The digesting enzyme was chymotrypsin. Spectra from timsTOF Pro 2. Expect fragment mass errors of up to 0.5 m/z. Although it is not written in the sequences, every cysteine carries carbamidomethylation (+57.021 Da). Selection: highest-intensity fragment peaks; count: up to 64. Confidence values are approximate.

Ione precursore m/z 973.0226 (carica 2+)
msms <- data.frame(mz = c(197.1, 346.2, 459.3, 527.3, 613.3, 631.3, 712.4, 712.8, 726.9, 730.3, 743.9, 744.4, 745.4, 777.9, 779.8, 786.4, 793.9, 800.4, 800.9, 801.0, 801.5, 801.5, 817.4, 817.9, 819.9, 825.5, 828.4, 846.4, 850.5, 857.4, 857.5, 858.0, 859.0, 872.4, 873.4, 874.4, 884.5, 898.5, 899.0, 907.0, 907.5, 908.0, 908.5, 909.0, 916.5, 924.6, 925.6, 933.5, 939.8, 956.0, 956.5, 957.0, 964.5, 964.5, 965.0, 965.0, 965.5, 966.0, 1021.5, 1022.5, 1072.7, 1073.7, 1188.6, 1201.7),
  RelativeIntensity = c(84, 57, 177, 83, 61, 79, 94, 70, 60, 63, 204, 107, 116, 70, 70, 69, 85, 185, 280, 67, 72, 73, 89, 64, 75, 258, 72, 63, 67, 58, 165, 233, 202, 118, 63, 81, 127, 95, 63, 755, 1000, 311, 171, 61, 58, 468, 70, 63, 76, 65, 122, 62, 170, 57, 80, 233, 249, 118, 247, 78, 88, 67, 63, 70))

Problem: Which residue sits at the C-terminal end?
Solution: That is asparagine (N).

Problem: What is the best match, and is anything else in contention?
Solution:
1. VVISQGKIVFEDGNINVN | 99%

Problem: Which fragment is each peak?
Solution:
346.2 y3
459.3 y4
745.4 y7
874.4 y8
1021.5 y9
817.4 y15++
527.3 b5
712.4 b7
825.5 b8
924.6 b9
743.9 b14++
800.4 b15++
907.0 b17++
613.3 y6-NH3
857.4 y8-NH3
925.6 b9 M+1
1022.5 y9 M+1

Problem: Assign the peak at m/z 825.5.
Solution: Peak at m/z 825.5, assigned b8: the first 8 residues (VVISQGKI), charge 1+.

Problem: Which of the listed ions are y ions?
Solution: y3, y4, y7, y8, y9 and y15.

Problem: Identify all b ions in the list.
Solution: b5, b7, b8, b9, b14, b15 and b17.